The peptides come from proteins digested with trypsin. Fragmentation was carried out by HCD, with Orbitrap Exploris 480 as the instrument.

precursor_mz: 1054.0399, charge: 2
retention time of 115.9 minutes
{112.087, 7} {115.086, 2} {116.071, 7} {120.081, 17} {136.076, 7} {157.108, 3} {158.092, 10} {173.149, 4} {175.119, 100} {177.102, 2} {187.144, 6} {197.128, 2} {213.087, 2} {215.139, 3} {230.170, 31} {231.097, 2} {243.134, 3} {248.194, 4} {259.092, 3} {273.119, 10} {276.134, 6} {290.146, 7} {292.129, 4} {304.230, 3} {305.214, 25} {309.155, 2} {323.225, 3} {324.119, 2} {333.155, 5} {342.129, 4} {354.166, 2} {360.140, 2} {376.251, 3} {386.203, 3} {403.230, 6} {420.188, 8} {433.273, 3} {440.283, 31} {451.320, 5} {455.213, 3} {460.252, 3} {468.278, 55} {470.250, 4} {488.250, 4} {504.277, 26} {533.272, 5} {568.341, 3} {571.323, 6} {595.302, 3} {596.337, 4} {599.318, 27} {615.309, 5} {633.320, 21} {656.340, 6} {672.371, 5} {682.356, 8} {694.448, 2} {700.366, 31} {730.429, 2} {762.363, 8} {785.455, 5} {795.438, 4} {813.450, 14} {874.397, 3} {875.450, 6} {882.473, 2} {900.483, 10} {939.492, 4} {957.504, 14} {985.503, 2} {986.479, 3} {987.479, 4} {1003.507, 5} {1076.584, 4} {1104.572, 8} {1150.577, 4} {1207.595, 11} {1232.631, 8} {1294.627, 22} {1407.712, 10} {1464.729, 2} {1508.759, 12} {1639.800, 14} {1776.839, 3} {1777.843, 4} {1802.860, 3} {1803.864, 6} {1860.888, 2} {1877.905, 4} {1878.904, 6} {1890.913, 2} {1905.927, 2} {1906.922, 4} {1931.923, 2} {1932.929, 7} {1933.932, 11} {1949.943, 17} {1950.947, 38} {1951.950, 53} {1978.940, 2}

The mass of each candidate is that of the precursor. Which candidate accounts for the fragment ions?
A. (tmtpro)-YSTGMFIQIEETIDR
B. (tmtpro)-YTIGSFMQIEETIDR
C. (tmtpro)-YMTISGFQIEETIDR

Option C, (tmtpro)-YMTISGFQIEETIDR. Matched fragment ions of the b and y series: 13 for A, 13 for B and 22 for C.

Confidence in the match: 99%
Interpreted peaks:
112.087  immonium R-NH3
120.081  immonium F
136.076  immonium Y
157.108  y1-H2O
158.092  y1-NH3
175.119  y1
187.144  internal-TI-CO
197.128  internal-TI-H2O
213.087  internal-ET-H2O
215.139  internal-TI
231.097  internal-ET
243.134  internal-IE
259.092  internal-EE
273.119  y2-NH3
276.134  internal-FQ
290.146  y2
292.129  internal-SGF
305.214  cleaved tag
333.155  internal-GFQ
342.129  internal-EET-H2O
360.140  internal-EET
386.203  y3-NH3
403.230  y3
420.188  internal-SGFQ
440.283  a1
468.278  b1
504.277  y4
571.323  a2
595.302  y10-H2O 2+
599.318  b2
615.309  y5-H2O
633.320  y5
672.371  a3
682.356  b3-H2O
700.366  b3
762.363  y6
785.455  a4
795.438  b4-H2O
813.450  b4
875.450  y7
882.473  b5-H2O
900.483  b5
939.492  b6-H2O
957.504  b6
985.503  y8-H2O
986.479  y8-NH3
1003.507  y8
1076.584  a7
1104.572  b7
1150.577  y9
1207.595  y10
1232.631  b8
1294.627  y11
1407.712  y12
1508.759  y13
1639.800  y14